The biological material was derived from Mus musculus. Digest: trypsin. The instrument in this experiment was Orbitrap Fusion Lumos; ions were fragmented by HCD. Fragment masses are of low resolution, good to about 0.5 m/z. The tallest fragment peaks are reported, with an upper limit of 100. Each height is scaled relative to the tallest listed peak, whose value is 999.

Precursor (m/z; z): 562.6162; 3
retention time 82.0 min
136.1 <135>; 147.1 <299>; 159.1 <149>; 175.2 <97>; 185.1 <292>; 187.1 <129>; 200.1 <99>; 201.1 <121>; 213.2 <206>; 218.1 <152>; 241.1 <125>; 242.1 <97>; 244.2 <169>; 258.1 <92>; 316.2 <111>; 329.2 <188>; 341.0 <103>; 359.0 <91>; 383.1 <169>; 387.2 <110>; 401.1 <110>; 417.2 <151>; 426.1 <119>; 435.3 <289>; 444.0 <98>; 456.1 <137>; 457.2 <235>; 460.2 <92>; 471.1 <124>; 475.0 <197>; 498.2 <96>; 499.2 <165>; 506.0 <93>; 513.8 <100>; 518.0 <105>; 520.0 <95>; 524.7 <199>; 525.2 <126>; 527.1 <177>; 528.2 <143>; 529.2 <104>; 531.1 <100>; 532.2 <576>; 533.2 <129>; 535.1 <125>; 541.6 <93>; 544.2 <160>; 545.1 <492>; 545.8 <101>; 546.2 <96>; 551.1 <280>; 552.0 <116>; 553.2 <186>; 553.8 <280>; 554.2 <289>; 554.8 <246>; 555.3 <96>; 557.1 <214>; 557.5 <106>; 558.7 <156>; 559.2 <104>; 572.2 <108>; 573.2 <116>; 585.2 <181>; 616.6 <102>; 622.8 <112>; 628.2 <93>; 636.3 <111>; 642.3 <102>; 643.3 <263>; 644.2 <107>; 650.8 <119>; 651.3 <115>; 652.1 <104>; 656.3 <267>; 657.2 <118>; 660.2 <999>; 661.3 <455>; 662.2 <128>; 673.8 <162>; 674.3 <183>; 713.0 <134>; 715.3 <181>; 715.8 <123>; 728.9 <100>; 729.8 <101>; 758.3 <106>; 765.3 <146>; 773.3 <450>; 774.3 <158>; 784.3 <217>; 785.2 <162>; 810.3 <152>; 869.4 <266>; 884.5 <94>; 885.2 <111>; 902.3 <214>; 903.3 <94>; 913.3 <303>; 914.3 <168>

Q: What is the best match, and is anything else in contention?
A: LVQDEAQELQDAQAK
Chance of being right: 0.99

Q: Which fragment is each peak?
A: 147.1 (y1+) | 185.1 (a2+) | 201.1 (y2-NH3+) | 218.1 (y2+) | 387.2 (y7++) | 417.2 (y4+) | 456.1 (b4+) | 457.2 (b8++) | 513.8 (b9++) | 532.2 (y5+) | 533.2 (y5+ iso1) | 585.2 (b5+) | 656.3 (b6+) | 657.2 (b6+ iso1) | 660.2 (y6+) | 661.3 (y6+ iso1) | 773.3 (y7+) | 774.3 (y7+ iso1) | 784.3 (b7+) | 902.3 (y8+) | 903.3 (y8+ iso1) | 913.3 (b8+) | 914.3 (b8+ iso1)

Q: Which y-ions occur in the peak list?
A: y1, y2, y4, y5, y6, y7 and y8.